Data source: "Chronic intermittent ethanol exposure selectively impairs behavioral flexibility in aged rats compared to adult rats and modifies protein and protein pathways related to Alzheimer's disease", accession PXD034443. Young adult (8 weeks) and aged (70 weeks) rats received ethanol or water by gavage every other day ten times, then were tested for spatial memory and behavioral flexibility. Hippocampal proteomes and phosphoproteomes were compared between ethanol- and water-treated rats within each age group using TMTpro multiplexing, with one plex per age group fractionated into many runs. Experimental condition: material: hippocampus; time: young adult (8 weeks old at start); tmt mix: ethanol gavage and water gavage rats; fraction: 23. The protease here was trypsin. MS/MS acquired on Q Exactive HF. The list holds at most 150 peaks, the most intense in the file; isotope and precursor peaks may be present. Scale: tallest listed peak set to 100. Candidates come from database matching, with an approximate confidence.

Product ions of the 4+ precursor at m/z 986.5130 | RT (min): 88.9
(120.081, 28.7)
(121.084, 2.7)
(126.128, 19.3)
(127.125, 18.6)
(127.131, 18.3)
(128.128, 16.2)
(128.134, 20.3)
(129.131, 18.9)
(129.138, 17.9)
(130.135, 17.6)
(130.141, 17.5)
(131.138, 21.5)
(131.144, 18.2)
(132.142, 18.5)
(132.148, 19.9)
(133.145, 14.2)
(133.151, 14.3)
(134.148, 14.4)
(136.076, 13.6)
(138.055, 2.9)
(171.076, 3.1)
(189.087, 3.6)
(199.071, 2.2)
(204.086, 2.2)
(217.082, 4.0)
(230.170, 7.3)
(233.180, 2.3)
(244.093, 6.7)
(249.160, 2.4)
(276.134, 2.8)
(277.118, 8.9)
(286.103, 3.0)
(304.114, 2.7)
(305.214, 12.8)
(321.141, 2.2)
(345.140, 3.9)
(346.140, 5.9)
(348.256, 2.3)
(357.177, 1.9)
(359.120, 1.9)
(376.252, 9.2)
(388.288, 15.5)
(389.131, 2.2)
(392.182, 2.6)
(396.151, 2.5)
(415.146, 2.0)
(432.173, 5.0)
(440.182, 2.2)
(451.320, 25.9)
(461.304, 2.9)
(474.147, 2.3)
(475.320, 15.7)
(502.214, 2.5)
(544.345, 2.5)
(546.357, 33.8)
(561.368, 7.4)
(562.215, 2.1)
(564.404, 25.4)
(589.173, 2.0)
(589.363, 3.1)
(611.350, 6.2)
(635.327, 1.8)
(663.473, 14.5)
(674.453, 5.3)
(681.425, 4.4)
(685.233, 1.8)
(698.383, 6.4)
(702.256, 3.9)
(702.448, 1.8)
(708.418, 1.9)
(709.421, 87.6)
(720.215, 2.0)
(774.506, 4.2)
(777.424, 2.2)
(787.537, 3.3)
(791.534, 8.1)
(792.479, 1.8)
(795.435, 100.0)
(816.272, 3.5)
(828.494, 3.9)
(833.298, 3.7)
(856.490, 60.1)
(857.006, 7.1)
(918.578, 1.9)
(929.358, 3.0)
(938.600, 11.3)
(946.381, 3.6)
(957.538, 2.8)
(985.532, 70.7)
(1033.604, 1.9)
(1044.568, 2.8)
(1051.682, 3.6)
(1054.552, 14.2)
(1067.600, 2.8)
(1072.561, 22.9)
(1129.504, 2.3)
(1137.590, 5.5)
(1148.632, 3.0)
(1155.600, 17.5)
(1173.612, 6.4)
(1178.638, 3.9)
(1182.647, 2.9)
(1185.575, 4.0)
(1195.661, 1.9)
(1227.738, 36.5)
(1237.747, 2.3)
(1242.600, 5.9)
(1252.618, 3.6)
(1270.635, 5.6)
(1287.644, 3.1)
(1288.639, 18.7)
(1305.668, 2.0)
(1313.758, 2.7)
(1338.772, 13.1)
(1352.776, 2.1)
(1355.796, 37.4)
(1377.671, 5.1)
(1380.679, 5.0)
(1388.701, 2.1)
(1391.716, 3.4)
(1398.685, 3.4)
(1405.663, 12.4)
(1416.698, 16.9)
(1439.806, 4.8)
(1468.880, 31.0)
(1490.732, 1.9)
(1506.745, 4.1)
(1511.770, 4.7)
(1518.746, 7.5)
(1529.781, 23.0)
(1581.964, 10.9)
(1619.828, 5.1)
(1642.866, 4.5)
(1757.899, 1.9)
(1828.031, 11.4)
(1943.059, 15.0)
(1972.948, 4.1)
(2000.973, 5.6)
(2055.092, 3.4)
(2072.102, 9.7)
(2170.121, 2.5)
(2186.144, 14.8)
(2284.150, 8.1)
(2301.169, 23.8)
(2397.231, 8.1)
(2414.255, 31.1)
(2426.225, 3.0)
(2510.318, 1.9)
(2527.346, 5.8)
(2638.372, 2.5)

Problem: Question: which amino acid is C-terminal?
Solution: Lysine, symbol K.

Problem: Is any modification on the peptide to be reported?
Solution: Yes. Mods: a TMTpro tag on the N-terminus, a TMTpro tag on K22, carbamidomethylation on C25 and a TMTpro tag on K26.

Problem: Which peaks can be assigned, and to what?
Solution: 120.081 immonium F, 121.084 immonium F isotope, 126.128 tag reporter, 127.125 tag reporter, 127.131 tag reporter, 128.128 tag reporter, 128.134 tag reporter, 129.131 tag reporter, 129.138 tag reporter, 130.135 tag reporter, 130.141 tag reporter, 131.138 tag reporter, 131.144 tag reporter, 132.142 tag reporter, 132.148 tag reporter, 133.145 tag reporter, 133.151 tag reporter, 134.148 tag reporter, 136.076 immonium Y, 171.076 int. ST-H2O, 189.087 int. ST, 199.071 int. ES-H2O, 217.082 int. ES, 244.093 int. DQ, 277.118 int. FE, 286.103 int. STD-H2O, 304.114 int. STD, 305.214 cleaved tag, 345.140 int. TDQ, 348.256 a1, 357.177 int. DQI, 359.120 int. DNE, 376.252 b1, 432.173 int. STDQ, 440.182 int. YFE, 451.320 y1, 474.147 int. DNED, 475.320 b2, 546.357 b3, 561.368 int. QK(+304.21), 611.350 y2, 674.453 int. IQK(+304.21), 681.425 a4, 698.383 y3, 709.421 b4, 777.424 y4-H2O, 787.537 int. LIQK(+304.21), 795.435 y4, 828.494 a5, 856.490 b5, 857.006 y9++, 1044.568 a7, 1054.552 b7-H2O, 1072.561 b7, 1155.600 b8-H2O, 1173.612 b8, 1227.738 y5, 1270.635 b9-H2O, 1288.639 b9, 1338.772 y6-NH3, 1355.796 y6, 1388.701 a10, 1398.685 b10-H2O, 1416.698 b10, 1468.880 y7, 1511.770 b11-H2O, 1529.781 b11, 1581.964 y8, 1642.866 b12, 1757.899 b13, 1828.031 y10, 1943.059 y11, 2000.973 b15, 2055.092 y12-NH3, 2072.102 y12, 2186.144 y13, 2284.150 y14-NH3, 2301.169 y14, 2397.231 y15-NH3, 2414.255 y15, 2510.318 y16-NH3, 2527.346 y16, 2638.372 y17-NH3

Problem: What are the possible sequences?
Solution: (+304.21)-AVAYFESTDQILDNEDDMLIQK(+304.21)PSC(+57.02)K(+304.21) [0.99]

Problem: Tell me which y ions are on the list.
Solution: y1, y2, y3, y4, y5, y6, y7, y8, y9, y10, y11, y12, y13, y14, y15 and y16.

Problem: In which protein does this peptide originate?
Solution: DENN domain containing 5B (Dennd5b, A0A8I5ZYN4), residues 1195 to 1220; number of other genes with the same peptide: 1.